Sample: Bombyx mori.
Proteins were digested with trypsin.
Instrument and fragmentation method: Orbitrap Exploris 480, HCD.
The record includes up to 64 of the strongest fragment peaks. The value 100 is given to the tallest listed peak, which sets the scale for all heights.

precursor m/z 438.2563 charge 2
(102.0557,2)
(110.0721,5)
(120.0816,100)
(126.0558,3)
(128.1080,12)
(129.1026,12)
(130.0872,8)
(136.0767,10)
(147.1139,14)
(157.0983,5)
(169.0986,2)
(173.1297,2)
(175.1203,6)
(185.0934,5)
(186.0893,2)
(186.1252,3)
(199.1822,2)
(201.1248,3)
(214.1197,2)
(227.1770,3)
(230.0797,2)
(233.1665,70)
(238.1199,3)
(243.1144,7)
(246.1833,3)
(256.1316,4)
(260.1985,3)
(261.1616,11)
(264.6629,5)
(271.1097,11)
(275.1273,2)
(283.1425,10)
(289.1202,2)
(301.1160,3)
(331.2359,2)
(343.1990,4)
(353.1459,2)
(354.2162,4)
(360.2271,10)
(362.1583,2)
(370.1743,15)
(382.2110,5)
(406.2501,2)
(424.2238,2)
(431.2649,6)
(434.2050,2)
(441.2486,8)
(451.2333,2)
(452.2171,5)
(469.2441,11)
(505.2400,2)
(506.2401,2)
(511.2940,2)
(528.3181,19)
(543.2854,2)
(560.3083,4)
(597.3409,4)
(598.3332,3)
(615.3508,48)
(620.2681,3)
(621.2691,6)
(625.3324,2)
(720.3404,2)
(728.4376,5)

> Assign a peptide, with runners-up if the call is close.
FISPANVK
Certainty: firm, 99%
Close rivals: none found

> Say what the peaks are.
147.11 y1, 246.18 y2, 360.23 y3, 431.26 y4, 528.32 y5, 264.66 y5²⁺, 615.35 y6, 728.44 y7, 261.16 b2, 129.10 y1-H2O, 130.09 y1-NH3, 343.20 y3-NH3, 511.29 y5-NH3, 597.34 y6-H2O, 233.17 a2, 157.10 int SP-CO, 169.10 int PA, 173.13 int IS-CO, 185.09 int SP, 186.09 int AN, 186.13 int NV-CO, 201.12 int IS, 214.12 int NV, 238.12 int SPA-H2O, 256.13 int SPA, 283.14 int PAN, 370.17 int SPAN, 382.21 int PANV, 120.08 F immonium

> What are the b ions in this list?
b2.

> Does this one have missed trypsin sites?
No site was missed.

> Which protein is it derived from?
Cysteine proteinase (cysteine proteinase: BCP, Q26425), residues 119 to 126 (not unique: other genes encoding it, 1).

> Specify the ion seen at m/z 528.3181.
The ion observed at m/z 528.3181 is y5. It represents the last 5 residues (PANVK), charge 1+.